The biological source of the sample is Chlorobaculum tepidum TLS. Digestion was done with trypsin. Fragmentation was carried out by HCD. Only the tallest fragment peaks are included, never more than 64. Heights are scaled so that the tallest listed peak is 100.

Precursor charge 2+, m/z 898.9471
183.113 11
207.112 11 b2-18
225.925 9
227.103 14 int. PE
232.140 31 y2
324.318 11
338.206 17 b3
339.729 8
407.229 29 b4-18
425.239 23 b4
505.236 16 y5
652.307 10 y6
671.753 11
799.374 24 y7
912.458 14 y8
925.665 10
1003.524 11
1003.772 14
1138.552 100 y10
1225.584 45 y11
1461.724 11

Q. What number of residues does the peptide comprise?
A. Residues: 16.

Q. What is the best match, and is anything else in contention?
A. (-17.03)-QILSFSPELFFASDGR [99%]

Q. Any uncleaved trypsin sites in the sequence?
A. There are none.

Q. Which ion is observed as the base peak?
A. Ion y10 is the peak at m/z 1138.552: the last 10 residues (PELFFASDGR), charge 1+.